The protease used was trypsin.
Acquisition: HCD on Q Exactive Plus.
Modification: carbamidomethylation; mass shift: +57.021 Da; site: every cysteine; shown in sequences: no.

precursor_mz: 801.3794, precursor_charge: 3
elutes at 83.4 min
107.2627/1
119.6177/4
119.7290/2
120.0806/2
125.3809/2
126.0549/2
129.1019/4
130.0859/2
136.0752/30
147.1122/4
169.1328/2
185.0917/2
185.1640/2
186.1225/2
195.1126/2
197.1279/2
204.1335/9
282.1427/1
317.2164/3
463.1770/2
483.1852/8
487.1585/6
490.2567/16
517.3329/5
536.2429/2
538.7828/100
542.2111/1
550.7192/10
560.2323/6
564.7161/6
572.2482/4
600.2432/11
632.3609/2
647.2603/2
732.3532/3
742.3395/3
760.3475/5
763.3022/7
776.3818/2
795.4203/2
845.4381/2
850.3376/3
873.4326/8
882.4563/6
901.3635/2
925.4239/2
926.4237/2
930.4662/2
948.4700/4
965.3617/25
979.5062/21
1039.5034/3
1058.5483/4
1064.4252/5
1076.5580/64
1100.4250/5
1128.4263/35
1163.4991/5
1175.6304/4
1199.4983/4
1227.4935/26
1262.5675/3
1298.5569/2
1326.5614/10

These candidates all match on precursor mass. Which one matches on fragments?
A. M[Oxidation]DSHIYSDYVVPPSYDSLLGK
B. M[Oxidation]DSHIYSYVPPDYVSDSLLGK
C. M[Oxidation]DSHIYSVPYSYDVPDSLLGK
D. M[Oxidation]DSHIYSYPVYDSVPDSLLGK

A. Match counts for b and y ions: 22 for A, 9 for B, 9 for C and 9 for D.

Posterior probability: 0.99
Assigned peaks: 538.7828 -> y10 2+, 1076.5580 -> y10, 1128.4263 -> b9, 136.0752 -> imm Y, 1227.4935 -> b10, 965.3617 -> b8, 979.5062 -> y9, 490.2567 -> y9 2+, 600.2432 -> b5, 1326.5614 -> b11, 204.1335 -> y2, 483.1852 -> b8 2+, 763.3022 -> b6, 560.2323 -> internal PPSYD, 487.1585 -> b4, 564.7161 -> b9 2+, 882.4563 -> y8, 1100.4250 -> a9, 1163.4991 -> b10-CH4SO, 517.3329 -> y5, 1064.4252 -> b9-CH4SO, 1175.6304 -> y11, 129.1019 -> y1-H2O, 147.1122 -> y1, 572.2482 -> a5, 1199.4983 -> a10, 1058.5483 -> y10-H2O, 317.2164 -> y3, 1262.5675 -> b11-CH4SO, 850.3376 -> b7, 169.1328 -> internal VP-CO, 795.4203 -> y7, 130.0859 -> y1-NH3, 186.1225 -> y2-H2O, 647.2603 -> internal PPSYDS, 197.1279 -> internal VP, 632.3609 -> y6, 185.0917 -> internal PS, 536.2429 -> b5-CH4SO, 901.3635 -> b8-CH4SO, 463.1770 -> internal PSYD, 195.1126 -> internal PP, 282.1427 -> internal PPS